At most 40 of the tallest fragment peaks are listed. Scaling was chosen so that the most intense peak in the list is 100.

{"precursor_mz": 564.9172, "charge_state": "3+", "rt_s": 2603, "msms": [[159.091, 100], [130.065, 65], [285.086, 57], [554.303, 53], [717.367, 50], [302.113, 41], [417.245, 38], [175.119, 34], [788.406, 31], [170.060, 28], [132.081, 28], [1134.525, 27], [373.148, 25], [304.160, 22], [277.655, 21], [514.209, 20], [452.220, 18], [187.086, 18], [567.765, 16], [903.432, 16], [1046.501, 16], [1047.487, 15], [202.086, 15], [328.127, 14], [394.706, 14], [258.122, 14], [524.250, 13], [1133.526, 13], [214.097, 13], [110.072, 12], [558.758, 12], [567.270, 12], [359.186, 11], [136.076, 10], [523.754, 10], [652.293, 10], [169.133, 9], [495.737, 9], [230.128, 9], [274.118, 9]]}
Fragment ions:
| m/z | ion |
|---|---|
| 175.119 | y1 |
| 304.160 | y2 |
| 417.245 | y3 |
| 554.303 | y4 |
| 277.655 | y4++ |
| 717.367 | y5 |
| 359.186 | y5++ |
| 788.406 | y6 |
| 394.706 | y6++ |
| 903.432 | y7 |
| 452.220 | y7++ |
| 495.737 | y8++ |
| 1047.487 | y9 |
| 524.250 | y9++ |
| 1134.525 | y10 |
| 567.765 | y10++ |
| 302.113 | b2 |
| 373.148 | b3 |
| 558.758 | y10-H2O++ |
| 652.293 | y11-NH3++ |
| 274.118 | a2 |
| 230.128 | int AW-CO |
| 258.122 | int AW |
| 110.072 | imm. H |
| 136.076 | imm. Y |
| 159.091 | imm. W |
Candidate peptides:
- WDAWSGSN(deam)AYHIER (high, 99%)
Elemental formula: C76H101N21O24
Calculated monoisotopic mass: 1691.7328 Da
Intensity explained: 66%
Backbone bonds with an ion: 12 of 13
Protein's organism: Homo sapiens
Neutral mass: 1691.730 Da
Residues whose order the peaks leave open: W1-D2

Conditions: The sample was sourced from Homo sapiens. The digestion used trypsin. Fragmentation | HCD.